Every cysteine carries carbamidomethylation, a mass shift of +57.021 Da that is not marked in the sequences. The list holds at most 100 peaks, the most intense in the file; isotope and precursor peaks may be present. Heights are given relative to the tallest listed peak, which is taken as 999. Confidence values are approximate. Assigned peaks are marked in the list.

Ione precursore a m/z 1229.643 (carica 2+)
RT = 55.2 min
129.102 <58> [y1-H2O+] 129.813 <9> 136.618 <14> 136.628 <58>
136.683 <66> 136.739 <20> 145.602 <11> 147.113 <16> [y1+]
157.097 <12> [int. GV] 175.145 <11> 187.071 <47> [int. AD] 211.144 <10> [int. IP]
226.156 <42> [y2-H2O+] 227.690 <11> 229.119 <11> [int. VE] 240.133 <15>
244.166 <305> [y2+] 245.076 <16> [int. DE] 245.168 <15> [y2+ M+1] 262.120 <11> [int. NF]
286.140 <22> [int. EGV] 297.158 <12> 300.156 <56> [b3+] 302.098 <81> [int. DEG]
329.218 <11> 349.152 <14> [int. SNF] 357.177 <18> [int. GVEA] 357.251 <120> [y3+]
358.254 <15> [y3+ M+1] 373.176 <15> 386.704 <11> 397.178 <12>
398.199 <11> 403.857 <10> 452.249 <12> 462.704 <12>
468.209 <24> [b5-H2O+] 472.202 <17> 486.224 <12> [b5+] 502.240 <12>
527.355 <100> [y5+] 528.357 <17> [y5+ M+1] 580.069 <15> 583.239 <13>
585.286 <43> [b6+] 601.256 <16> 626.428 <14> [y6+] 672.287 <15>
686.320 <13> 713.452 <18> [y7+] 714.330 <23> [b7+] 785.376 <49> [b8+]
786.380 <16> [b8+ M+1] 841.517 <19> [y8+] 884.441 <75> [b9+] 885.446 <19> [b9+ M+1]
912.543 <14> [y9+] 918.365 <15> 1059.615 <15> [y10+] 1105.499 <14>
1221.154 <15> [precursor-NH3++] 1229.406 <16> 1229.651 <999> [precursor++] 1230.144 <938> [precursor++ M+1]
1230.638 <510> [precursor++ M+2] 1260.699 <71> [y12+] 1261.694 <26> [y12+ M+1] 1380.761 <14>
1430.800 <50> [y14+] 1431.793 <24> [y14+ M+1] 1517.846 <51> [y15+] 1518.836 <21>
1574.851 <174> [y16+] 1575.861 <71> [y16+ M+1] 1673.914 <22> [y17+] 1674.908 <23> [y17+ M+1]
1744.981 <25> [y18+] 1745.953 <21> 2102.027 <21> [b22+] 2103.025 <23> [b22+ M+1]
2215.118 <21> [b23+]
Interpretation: LADEGVEAVGSGISNFAQSVGIIPK
Estimated probability: 98%
Not ruled out: none
Chemical formula: C108H176N28O37
Monoisotopic mass: 2457.2751 Da
Matched intensity: 89%
Bond coverage: 18 of 24
From protein: Uncharacterized protein DDB_G0290685 (DDB_G0290685, Q54G14)
Location: 362-386
Species: Dictyostelium discoideum
Order taken from the database: L1-D3, E4-G5, G12-I13, S14-N15, G21-I22

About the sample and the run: Taxonomy: Dictyostelium discoideum. Sample details: strain: AX3; genotype: wild type; treatment: immunoprecipitation with anti-O-Ser-fucose antibody; extract: anti-FOS immunoprecipitate. Digestion of the proteins employed trypsin. The peptide ions were fragmented by HCD; the mass spectrometer was Q Exactive Plus.